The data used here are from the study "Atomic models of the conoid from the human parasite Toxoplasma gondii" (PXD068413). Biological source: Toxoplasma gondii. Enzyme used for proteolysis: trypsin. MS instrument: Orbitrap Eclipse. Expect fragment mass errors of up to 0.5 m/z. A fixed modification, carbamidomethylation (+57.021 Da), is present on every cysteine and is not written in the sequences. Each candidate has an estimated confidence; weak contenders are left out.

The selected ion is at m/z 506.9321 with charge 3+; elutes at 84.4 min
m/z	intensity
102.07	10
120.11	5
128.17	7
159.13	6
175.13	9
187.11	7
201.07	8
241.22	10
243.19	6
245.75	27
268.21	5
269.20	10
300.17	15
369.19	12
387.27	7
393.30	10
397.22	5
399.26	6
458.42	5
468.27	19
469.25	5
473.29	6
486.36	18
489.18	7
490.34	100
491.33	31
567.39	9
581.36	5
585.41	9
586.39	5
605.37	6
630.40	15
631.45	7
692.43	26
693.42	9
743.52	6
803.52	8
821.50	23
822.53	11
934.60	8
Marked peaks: 175.13 (y1); 393.30 (y3); 490.34 (y4); 245.75 (y4++); 605.37 (y5); 692.43 (y6); 821.50 (y7); 934.60 (y8); 187.11 (b2); 486.36 (b5); 585.41 (b6); 473.29 (y4-NH3); 803.52 (y7-H2O); 268.21 (b3-H2O); 269.20 (b3-NH3); 567.39 (b6-H2O); 159.13 (a2); 120.11 (F immonium); 491.33 (y4 isotope); 693.42 (y6 isotope); 822.53 (y7 isotope)
Peptide: VSVAEVLESDPAFR, probability 99%
Molecular formula: C67H107N17O23 | Mass error: +1.2 ppm | Explained intensity: 68% | Bond coverage: 9 of 13 | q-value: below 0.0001 | Protein: Uncharacterized protein (TGME49_263990, A0A125YPS5) | Protein's organism: Toxoplasma gondii | Observed mass: 1517.774 Da | Residues whose order the peaks leave open: V1-S2, V3-E5, A12-F13